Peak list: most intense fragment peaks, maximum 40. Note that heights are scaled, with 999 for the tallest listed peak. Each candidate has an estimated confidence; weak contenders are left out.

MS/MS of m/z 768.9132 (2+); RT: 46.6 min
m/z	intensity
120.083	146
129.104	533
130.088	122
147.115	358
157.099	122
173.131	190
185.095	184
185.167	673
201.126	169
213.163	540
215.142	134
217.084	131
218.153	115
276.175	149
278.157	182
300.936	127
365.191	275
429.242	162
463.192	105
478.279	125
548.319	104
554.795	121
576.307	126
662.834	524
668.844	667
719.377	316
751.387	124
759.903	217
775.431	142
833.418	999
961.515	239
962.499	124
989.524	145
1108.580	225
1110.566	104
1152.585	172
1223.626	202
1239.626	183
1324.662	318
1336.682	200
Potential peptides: {"VLTDFKPEEISMK": "99%"}
PTMs: none
Cleavages seen: 9 of 12
Assignments:
m/z 120.083: imm(F)
m/z 129.104: y1-H2O
m/z 130.088: y1-NH3
m/z 147.115: y1
m/z 173.131: internal IS-CO
m/z 185.167: a2
m/z 201.126: internal IS
m/z 213.163: b2
m/z 215.142: internal LT
m/z 217.084: internal TD
m/z 276.175: internal FK
m/z 278.157: y2
m/z 365.191: y3
m/z 429.242: b4
m/z 478.279: y4
m/z 548.319: a5
m/z 554.795: y9²⁺
m/z 576.307: b5
m/z 662.834: y11²⁺
m/z 719.377: y12²⁺
m/z 759.903: parent-H2O²⁺
m/z 833.418: y7
m/z 961.515: y8
m/z 1108.580: y9
m/z 1324.662: y11

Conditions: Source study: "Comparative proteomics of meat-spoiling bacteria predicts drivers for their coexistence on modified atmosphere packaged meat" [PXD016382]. Recorded for this sample: material: bacterial cells; medium: meat simulation medium; time: exponential growth phase. Enzyme used for proteolysis: trypsin. Instrument: Q Exactive HF-X; fragmentation: HCD.